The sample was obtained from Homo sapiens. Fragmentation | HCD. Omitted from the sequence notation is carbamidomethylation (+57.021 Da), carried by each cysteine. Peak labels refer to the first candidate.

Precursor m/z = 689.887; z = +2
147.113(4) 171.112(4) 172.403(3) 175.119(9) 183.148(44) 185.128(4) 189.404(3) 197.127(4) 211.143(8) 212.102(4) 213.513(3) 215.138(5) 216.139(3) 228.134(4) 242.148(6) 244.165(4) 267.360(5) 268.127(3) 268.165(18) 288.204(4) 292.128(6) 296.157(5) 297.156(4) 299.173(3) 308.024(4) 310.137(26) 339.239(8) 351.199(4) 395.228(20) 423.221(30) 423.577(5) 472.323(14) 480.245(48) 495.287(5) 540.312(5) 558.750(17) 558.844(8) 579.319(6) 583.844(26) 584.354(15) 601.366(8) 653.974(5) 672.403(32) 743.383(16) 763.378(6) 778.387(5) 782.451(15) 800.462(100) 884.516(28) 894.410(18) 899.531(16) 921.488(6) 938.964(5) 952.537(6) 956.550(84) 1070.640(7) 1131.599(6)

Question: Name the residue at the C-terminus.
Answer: Arginine, i.e. R.

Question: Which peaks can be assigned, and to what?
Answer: 171.112 (int IG), 175.119 (y1), 183.148 (int PI-CO), 185.128 (int AL), 211.143 (int PI), 228.134 (int VQ), 268.165 (int PIG), 288.204 (y2), 292.128 (b3-H2O), 299.173 (int VQA), 310.137 (b3), 395.228 (a4), 423.221 (b4), 472.323 (y4), 480.245 (b5), 579.319 (b6), 583.844 (y11^2), 601.366 (y5), 672.403 (y6), 782.451 (y7-H2O), 800.462 (y7), 899.531 (y8), 956.550 (y9)

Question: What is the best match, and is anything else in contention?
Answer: (pyro)-QTPIGVQAEALLR - confident

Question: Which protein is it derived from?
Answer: Gem-associated protein 7 (GEMIN7, Q9H840), residues 108 to 120.

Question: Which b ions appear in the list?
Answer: b3, b4, b5 and b6.